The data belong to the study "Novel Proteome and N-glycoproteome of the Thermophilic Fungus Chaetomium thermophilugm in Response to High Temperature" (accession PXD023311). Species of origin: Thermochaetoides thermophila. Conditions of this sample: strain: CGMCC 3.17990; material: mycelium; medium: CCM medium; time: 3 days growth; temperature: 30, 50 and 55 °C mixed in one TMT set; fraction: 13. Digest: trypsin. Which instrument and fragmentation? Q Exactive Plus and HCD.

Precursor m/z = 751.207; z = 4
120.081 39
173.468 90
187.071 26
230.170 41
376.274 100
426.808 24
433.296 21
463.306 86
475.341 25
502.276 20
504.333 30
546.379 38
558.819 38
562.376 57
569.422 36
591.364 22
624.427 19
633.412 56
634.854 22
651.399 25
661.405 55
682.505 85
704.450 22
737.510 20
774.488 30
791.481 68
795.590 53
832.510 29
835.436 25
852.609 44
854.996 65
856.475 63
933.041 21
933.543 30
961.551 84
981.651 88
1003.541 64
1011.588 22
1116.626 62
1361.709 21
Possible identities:
- [+229.1629]-ILLLLGEVGGVEE[+57.0215]YK[+229.1629]VIDAVK[+229.1629], probability 35%
- [+229.1629]-ILLLLGEVGGVE[+57.0215]EYK[+229.1629]VIDAVK[+229.1629], probability 35%
The doubt is over which residue is modified.
Measured neutral mass: 3000.799 Da
Fragment annotation for the first candidate:
120.081 39 none
173.468 90 none
187.071 26 int. GE
230.170 41 cleaved tag
376.274 100 y1
426.808 24 none
433.296 21 none
463.306 86 none
475.341 25 y2
502.276 20 none
504.333 30 none
546.379 38 y3
558.819 38 none
562.376 57 none
569.422 36 b3
591.364 22 none
624.427 19 none
633.412 56 none
634.854 22 none
651.399 25 none
661.405 55 y4
682.505 85 b4
704.450 22 none
737.510 20 none
774.488 30 y5
791.481 68 none
795.590 53 b5
832.510 29 none
835.436 25 none
852.609 44 b6
854.996 65 y10 2+
856.475 63 none
933.041 21 y12 2+
933.543 30 y12 2+ isotope
961.551 84 y13 2+
981.651 88 b7
1003.541 64 none
1011.588 22 none
1116.626 62 none
1361.709 21 none